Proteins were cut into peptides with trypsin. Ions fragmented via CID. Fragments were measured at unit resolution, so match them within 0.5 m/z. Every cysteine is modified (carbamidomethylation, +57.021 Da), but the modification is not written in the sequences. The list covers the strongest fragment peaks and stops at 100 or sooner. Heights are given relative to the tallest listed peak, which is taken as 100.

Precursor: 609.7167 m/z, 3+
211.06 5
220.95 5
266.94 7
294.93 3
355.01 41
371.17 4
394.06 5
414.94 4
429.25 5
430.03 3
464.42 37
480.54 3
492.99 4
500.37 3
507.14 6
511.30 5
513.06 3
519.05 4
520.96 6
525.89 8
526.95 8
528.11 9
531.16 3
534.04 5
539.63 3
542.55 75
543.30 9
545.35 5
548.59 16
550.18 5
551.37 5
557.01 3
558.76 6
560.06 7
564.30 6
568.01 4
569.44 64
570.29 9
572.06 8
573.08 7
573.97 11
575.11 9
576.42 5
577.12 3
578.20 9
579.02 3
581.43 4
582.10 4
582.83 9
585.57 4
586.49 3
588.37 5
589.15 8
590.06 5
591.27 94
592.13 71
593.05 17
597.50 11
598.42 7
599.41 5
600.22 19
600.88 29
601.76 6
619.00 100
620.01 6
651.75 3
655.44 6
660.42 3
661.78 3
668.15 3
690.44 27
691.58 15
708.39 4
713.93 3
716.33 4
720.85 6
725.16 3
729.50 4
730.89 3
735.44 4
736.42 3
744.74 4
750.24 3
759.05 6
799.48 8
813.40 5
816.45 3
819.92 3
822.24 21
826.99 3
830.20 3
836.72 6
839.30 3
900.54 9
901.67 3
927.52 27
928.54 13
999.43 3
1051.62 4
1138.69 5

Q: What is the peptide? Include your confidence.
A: IAPPLVVPLPTGELLLGK [99%]

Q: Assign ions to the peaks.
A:
mz,ion
619.00,y12^2
591.27,b6
569.44,y11^2
464.42,y9^2
690.44,b7
927.52,y9
822.24,y16^2
691.58,b7 13C
928.54,y9 13C
543.30,y5
578.20,b12^2
900.54,b9
729.50,y7
901.67,b9 13C